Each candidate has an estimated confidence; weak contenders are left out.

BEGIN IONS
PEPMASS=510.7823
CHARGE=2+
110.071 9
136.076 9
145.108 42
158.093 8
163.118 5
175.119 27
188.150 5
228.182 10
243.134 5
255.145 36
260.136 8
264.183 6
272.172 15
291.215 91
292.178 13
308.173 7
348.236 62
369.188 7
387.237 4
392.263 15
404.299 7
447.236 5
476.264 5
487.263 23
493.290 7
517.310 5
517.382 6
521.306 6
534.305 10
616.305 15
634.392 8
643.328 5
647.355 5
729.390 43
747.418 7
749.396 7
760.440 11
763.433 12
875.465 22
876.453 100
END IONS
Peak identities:
- 145.108: whole tag
- 158.093: y(1)-NH3
- 175.119: y(1)
- 255.145: y(2)-NH3
- 264.183: a(1)
- 272.172: y(2)
- 292.178: b(1)
- 369.188: y(3)-NH3
- 487.263: y(4)
- 534.305: b(3)
- 616.305: y(5)
- 729.390: y(6)
- 749.396: b(5)
Top hit: (+144.10)-FLETNPR
How sure: 0.99
Molecular formula: C43[13C]3H73N12[15N]O13
Protein: Cystathionine gamma-lyase (Cth, Q8VCN5)
Protein's organism: Mus musculus
Observed mass: 1019.550 Da
Residues the ladder does not order: T4-N5

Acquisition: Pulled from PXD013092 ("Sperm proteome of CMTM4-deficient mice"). The sample originates from Mus musculus. Proteolytic enzyme: trypsin. Source instrument: Q Exactive.